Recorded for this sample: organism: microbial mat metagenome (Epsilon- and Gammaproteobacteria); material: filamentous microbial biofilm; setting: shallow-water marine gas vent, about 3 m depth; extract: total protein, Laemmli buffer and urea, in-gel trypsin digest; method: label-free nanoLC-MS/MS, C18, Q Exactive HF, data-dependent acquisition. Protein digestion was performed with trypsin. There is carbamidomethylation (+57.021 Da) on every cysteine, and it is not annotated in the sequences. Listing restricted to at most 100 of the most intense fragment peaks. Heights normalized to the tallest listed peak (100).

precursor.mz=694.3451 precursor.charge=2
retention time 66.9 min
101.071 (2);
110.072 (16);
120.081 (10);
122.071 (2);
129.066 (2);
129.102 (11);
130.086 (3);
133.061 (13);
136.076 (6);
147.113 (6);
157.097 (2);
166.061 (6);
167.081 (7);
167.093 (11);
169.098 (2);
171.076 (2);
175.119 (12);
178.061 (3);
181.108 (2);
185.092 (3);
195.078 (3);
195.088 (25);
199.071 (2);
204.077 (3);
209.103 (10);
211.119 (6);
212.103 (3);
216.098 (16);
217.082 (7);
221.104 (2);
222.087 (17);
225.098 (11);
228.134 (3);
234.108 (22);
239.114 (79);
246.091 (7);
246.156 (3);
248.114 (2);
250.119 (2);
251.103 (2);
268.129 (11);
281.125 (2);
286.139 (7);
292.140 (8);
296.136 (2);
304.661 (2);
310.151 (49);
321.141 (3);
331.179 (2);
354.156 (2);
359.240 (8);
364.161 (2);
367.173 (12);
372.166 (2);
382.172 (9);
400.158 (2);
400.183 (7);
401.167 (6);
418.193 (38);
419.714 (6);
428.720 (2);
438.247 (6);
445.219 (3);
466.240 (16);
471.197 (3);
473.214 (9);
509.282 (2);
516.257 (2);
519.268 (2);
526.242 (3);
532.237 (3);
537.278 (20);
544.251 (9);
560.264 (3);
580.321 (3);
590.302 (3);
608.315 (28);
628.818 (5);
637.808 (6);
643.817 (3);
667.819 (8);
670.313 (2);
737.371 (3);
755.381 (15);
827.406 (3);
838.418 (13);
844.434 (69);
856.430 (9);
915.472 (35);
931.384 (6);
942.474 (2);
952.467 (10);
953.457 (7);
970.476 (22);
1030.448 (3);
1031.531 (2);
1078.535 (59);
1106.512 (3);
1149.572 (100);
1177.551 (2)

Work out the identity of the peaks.
1149.57 y10
239.11 b2
844.43 y7
1078.54 y9
310.15 b3
915.47 y8
110.07 imm(H)
175.12 y1
209.10 int HA
473.21 b4
544.25 b5
292.14 b3-H2O
359.24 y3
136.08 imm(Y)
211.12 a2
445.22 a4
827.41 y7-NH3
643.82 y11++
246.16 y2
526.24 b5-H2O
516.26 a5
181.11 int HA-CO
372.17 int HAY
221.10 b2-H2O
169.10 int AP
101.07 imm(Q)

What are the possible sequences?
- THAYAPMQEIAR [99%]

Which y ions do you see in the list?
y1, y2, y3, y7, y8, y9, y10 and y11.

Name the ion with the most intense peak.
m/z: 1149.572 | Ion: y10 | Description: the last 10 residues (AYAPMQEIAR), charge 1+